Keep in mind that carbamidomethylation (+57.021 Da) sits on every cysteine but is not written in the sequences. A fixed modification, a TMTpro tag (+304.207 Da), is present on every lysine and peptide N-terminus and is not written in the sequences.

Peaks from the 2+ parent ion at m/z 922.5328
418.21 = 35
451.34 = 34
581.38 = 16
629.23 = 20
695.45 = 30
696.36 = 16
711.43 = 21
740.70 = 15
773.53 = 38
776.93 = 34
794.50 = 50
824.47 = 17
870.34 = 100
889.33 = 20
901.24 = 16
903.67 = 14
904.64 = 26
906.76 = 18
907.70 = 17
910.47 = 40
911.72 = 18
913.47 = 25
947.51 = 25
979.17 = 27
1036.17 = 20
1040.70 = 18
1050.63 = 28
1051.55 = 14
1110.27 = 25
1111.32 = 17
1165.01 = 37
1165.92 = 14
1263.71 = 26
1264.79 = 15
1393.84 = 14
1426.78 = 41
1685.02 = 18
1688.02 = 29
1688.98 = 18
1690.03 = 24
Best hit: IYNVEPLMEK
Probability correct: 0.99
PTMs: only the fixed ones | Calculated monoisotopic mass: 1843.0411 Da | Share of listed intensity explained: 36% | Bond coverage: 7 of 9 | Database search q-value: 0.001 | Measured neutral mass: 1843.051 Da | Order not shown by the fragments: E5-P6, M8-E9
Peak annotations: 794.50 b4; 1426.78 y9; 418.21 b1; 451.34 y1; 695.45 b3; 1050.63 y6; 1263.71 y8; 913.47 prec-H2O++; 711.43 y3; 824.47 y4; 581.38 b2; 696.36 b3 isotope; 1393.84 b9; 1051.55 y6 isotope

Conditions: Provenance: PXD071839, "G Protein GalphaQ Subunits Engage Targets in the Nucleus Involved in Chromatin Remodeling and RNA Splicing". The origin of the sample is Homo sapiens. Proximity labeling screen to identify signaling partners of the G protein alpha subunit Galphaq in HEK293A cells using TurboID fused to wild-type or constitutively active (Q209L) Galphaq, with a plasma membrane-targeted TurboID-CaaX as a non-specific control, each in triplicate. Biotinylated proteins were captured by streptavidin and quantified by TMT10plex multiplexed LC-MS/MS. The sample: strain: HEK293A; material: cells; extract: streptavidin pulldown of biotinylated proteins; multiplexed conditions: Galphaq(Q209L)-TurboID, Galphaq(wild type)-TurboID, TurboID-CaaX control. Protease: trypsin. The instrument in this experiment was Orbitrap Fusion; ions were fragmented by CID. Fragment tolerance: 0.5 m/z.